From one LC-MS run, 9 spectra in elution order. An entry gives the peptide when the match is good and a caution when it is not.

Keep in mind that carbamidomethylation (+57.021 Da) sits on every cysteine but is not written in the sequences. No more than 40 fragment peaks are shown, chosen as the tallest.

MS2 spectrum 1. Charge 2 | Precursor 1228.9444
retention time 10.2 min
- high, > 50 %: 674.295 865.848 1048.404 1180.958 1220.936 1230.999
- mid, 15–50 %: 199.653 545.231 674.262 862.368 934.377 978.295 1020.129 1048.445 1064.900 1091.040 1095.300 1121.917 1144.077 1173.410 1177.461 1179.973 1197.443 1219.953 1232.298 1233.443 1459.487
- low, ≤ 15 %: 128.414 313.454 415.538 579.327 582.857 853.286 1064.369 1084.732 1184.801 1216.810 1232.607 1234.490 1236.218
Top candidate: SQNSQESTADESEDDM[Oxidation]SSQAS[Phospho]K [0.50] / SQNSQESTADESEDDM[Oxidation]SS[Phospho]QASK [0.25] / SQNSQESTADESEDDM[Oxidation]S[Phospho]SQASK [0.15]
Fragment assignments (top candidate): 545.231 is b5; 674.262 is b6; 862.368 is b8; 1048.404 is b10; 1064.369 is y9; 1177.461 is b11; 1179.973 is precursor-H3PO4++; 1219.953 is precursor-H2O++

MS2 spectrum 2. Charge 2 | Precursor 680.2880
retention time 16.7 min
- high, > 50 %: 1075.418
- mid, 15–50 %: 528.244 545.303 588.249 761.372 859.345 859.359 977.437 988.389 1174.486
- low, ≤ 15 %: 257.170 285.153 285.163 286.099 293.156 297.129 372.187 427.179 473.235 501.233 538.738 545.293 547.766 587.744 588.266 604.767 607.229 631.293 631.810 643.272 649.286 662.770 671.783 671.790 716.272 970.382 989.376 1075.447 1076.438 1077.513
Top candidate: GQVSESEDS[Phospho]ITK [0.60] / GQVSESEDSIT[Phospho]K [0.40]
Fragment assignments (top candidate): 285.153 is b3; 372.187 is b4; 473.235 is a5; 501.233 is b5; 528.244 is y4; 545.293 is y5-H3PO4; 587.744 is y10++; 588.249 is y10++ isotope; 588.266 is b6; 631.293 is precursor-H3PO4++; 643.272 is y5; 671.783 is precursor-NH3++; 761.372 is y7-H3PO4; 859.345 is y7; 970.382 is y8-H2O; 977.437 is y9-H3PO4; 988.389 is y8; 1075.418 is y9; 1174.486 is y10

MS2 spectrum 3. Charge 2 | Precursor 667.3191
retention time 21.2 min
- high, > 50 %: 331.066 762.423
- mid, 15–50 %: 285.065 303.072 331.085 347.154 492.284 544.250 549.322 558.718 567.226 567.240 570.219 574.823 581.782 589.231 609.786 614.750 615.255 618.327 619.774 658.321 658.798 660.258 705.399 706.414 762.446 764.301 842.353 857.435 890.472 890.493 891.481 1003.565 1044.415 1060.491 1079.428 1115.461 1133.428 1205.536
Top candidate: SY[Phospho]IQGGRPFTK [0.90] / S[Phospho]YIQGGRPFTK [0.05]
Fragment assignments (top candidate): 303.072 is a2; 331.066 is b2; 492.284 is y4; 618.327 is precursor-H3PO4++; 658.321 is precursor-H2O++; 658.798 is precursor-NH3++; 705.399 is y6; 762.423 is y7; 842.353 is b7; 890.493 is y8; 1003.565 is y9

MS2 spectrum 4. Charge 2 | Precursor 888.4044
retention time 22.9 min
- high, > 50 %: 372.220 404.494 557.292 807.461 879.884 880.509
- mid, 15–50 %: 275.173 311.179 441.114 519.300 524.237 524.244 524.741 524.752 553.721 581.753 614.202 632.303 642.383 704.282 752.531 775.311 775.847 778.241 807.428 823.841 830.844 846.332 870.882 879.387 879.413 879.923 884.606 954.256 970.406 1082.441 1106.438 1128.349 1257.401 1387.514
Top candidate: LISQDIHSNTY[Phospho]NYK [0.35] / LISQDIHS[Phospho]NTYNYK [0.30] / LISQDIHSNTYNY[Phospho]K [0.20]
Fragment assignments (top candidate): 553.721 is y8++; 557.292 is b5; 775.311 is y12++; 807.428 is b7; 879.387 is precursor-H2O++; 879.884 is precursor-NH3++; 1106.438 is y8

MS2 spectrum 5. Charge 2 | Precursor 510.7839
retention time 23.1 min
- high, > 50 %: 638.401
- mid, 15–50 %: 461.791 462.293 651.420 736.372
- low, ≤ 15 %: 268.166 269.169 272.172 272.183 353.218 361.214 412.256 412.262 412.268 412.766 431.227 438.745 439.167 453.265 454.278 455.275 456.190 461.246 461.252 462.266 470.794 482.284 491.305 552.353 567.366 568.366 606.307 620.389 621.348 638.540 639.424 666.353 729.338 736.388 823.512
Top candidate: KVQLLPS[Phospho]R [0.85]
Fragment assignments: 439.167 is y3; 454.278 is y4-H3PO4; 461.791 is precursor-H3PO4++; 567.366 is y5-H3PO4

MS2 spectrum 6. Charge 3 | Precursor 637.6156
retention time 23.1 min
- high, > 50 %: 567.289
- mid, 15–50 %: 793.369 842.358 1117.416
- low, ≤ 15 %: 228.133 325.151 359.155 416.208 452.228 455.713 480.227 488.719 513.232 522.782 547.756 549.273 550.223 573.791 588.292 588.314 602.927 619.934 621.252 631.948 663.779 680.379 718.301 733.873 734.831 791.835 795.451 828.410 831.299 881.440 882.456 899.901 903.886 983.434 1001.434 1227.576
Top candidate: NLTEQNS[Phospho]YSNIPHEGK [0.70] / NLTEQNSYS[Phospho]NIPHEGK [0.15]
Fragment assignments (top candidate): 228.133 is b2; 359.155 is TEQ internal; 452.228 is y4-H2O; 549.273 is y5-H2O; 567.289 is y5; 631.948 is precursor-NH3+++; 680.379 is y6; 718.301 is y12-H2O++; 791.835 is y13++; 793.369 is y14-H3PO4++; 842.358 is y14++; 881.440 is y8; 1117.416 is b9; 1227.576 is y11-H3PO4

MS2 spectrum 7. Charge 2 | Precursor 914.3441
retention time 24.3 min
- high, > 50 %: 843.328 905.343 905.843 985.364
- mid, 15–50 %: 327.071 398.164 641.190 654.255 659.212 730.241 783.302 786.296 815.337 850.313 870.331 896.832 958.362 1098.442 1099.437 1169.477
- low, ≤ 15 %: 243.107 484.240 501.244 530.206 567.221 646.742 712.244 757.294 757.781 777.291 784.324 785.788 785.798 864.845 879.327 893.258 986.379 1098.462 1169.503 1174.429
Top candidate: AGEGTY[Phospho]ALDSESCMEK [0.99]
Fragment assignments: 398.164 is b5-H2O; 567.221 is y4; 641.190 is b6-H2O; 654.255 is y5; 659.212 is b6; 712.244 is b7-H2O; 730.241 is b7; 757.294 is y12++; 777.291 is y13-NH3++; 783.302 is y6; 785.798 is y13++; 786.296 is y13++ isotope; 815.337 is a8; 843.328 is b8; 850.313 is y14++; 870.331 is y7; 905.343 is precursor-H2O++; 905.843 is precursor-NH3++; 958.362 is b9; 985.364 is y8; 1098.442 is y9; 1169.477 is y10; 1174.429 is b11

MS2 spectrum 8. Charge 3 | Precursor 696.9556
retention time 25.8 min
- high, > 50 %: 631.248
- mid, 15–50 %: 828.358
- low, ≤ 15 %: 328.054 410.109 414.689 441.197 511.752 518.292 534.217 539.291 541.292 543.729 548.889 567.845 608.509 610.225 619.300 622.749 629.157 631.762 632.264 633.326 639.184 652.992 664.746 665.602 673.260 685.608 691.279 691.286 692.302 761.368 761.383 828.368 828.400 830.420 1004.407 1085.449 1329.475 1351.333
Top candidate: DGRPLCEPCY[Phospho]QDTLER [0.90]
Fragment assignments: 414.689 is b7++; 518.292 is y4; 534.217 is b9-H2O++; 539.291 is b5; 631.248 is y9++; 633.326 is y5; 664.746 is b10++; 691.279 is precursor-NH3+++; 761.383 is y6; 828.368 is b7; 1004.407 is y7; 1085.449 is b9

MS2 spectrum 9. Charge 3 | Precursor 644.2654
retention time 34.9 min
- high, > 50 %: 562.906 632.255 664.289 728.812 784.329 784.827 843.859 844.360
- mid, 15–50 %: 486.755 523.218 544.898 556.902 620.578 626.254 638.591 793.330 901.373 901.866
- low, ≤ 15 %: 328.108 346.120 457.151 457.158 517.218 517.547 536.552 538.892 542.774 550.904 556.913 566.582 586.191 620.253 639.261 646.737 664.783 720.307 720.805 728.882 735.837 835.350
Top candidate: EDTEEY[Phospho]NLRDYFEK [0.80] / EDTEEYNLRDY[Phospho]FEK [0.05]
Fragment assignments (top candidate): 346.120 is b3; 457.158 is b4-H2O; 542.774 is y8++; 562.906 is y12+++; 586.191 is b5-H2O; 638.591 is precursor-NH3+++; 664.289 is y9++; 720.307 is y10-NH3++; 720.805 is y10-NH3++ isotope; 728.812 is y10++; 784.329 is y11-H2O++; 784.827 is y11-NH3++; 793.330 is y11++; 835.350 is y12-NH3++; 843.859 is y12++; 844.360 is y12++ isotope; 901.373 is y13++

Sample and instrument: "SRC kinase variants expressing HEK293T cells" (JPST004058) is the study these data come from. Sampled organism(s): Homo sapiens. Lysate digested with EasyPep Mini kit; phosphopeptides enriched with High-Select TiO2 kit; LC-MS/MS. Recorded for this sample: strain: HEK293T; material: cell lysate; extract: TiO2 phosphopeptide enrichment. The proteins underwent trypsin digestion.